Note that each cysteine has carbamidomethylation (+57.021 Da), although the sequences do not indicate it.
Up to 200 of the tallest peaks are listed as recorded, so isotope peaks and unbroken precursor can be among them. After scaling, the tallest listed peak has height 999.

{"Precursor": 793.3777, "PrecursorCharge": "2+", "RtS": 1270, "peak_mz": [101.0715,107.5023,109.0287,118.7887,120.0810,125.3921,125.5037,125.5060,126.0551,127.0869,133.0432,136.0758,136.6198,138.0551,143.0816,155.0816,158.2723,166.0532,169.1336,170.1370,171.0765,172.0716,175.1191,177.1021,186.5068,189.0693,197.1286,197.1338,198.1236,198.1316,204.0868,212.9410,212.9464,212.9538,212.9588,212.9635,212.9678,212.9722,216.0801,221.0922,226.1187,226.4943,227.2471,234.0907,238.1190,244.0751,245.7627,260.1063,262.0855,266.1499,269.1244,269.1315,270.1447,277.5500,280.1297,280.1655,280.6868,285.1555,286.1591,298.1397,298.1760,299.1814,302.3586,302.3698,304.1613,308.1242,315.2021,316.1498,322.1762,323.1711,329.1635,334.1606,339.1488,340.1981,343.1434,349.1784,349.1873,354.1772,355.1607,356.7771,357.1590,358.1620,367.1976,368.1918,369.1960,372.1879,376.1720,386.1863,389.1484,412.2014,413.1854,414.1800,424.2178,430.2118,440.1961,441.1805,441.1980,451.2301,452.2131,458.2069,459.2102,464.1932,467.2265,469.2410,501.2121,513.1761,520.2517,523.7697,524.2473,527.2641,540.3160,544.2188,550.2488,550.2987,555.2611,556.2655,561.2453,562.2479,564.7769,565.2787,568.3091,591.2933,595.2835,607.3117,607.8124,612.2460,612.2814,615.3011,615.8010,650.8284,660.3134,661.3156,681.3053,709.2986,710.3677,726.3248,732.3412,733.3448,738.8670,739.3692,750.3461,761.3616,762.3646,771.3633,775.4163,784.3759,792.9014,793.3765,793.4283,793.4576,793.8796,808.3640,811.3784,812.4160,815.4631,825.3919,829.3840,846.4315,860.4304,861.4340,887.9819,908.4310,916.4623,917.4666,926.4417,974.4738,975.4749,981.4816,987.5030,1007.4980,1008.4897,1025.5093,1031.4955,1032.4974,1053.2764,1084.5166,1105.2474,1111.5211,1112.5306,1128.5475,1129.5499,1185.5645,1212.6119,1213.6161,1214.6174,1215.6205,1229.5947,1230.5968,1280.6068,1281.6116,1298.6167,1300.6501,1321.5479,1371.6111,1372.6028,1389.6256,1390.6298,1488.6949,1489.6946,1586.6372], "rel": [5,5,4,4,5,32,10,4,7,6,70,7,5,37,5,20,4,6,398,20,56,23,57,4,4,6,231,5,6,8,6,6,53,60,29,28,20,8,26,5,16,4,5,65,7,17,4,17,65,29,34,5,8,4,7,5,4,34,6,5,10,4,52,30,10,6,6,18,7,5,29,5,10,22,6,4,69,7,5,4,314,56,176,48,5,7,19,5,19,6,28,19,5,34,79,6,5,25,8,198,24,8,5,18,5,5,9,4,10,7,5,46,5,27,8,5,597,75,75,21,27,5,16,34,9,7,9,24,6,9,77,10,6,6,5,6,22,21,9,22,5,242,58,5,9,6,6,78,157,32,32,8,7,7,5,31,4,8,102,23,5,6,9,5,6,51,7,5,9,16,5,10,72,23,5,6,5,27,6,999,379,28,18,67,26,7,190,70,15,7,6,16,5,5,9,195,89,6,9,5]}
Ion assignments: 175.1191 (y1 +R), 304.1613 (y2 +E), 464.1932 (y3 +C), 561.2453 (y4 +P), 660.3134 (y5 +V), 761.3616 (y6 +T), 860.4304 (y7 +V), 974.4738 (y8 +N), 1031.4955 (y9 +G), 1128.5475 (y10 +P), 564.7769 (y10 2+), 1229.5947 (y11 +T), 615.3011 (y11 2+), 1389.6256 (y12 +C), 1488.6949 (y13 +V), 197.1286 (b2 +PV), 357.1590 (b3 +C), 458.2069 (b4 +T), 555.2611 (b5 +P), 612.2814 (b6 +G), 726.3248 (b7 +N), 825.3919 (b8 +V), 926.4417 (b9 +T), 1025.5093 (b10 +V), 544.2188 (y4-NH3), 1111.5211 (y10-NH3), 1371.6111 (y12-H2O), 1372.6028 (y12-NH3), 339.1488 (b3-H2O), 440.1961 (b4-H2O), 709.2986 (b7-NH3), 808.3640 (b8-NH3), 908.4310 (b9-H2O), 1007.4980 (b10-H2O), 169.1336 (a2), 329.1635 (a3), 430.2118 (a4), 527.2641 (a5), 784.3759 (parent-H2O 2+), 793.3765 (parent 2+), 127.0869 (internal-PG-CO), 155.0816 (internal-PG), 172.0716 (internal-GN), 234.0907 (internal-CT-CO), 244.0751 (internal-CT-H2O), 260.1063 (internal-VC), 262.0855 (internal-CT), 269.1244 (internal-PGN), 280.1655 (internal-TVP-H2O), 298.1760 (internal-TVP), 368.1918 (internal-PGNV), 372.1879 (internal-GNVT), 469.2410 (internal-PGNVT), 568.3091 (internal-PGNVTV), 133.0432 (imm C(cam)), 170.1370 (a2 isotope), 198.1316 (b2 isotope), 299.1814 (internal-TVP isotope), 358.1620 (b3 isotope), 369.1960 (internal-PGNV isotope), 441.1980 (b4-H2O isotope), 459.2102 (b4 isotope), 556.2655 (b5 isotope), 562.2479 (y4 isotope), 565.2787 (y10 2+ isotope), 615.8010 (y11 2+ isotope), 661.3156 (y5 isotope), 762.3646 (y6 isotope), 793.8796 (parent 2+ isotope), 861.4340 (y7 isotope), 975.4749 (y8 isotope), 1032.4974 (y9 isotope), 1112.5306 (y10-NH3 isotope), 1129.5499 (y10 isotope), 1230.5968 (y11 isotope), 1390.6298 (y12 isotope), 1489.6946 (y13 isotope)
Potential peptides:
- PVCTPGNVTVPCER 0.99
Molecular formula: C65H108N20O22S2 | Calculated mass: 1584.7388 Da | Precursor error: +1.3 ppm | Share of listed intensity explained: 75% | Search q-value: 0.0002 | Cleavage: one end was not made by the enzyme

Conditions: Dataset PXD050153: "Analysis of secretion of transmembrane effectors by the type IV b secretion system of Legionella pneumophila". The specimen is from Legionella pneumophila. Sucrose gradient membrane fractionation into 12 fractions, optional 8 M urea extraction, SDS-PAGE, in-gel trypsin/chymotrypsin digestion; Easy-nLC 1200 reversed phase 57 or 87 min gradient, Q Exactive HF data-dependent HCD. Digest: trypsin. Fragmentation was done with HCD.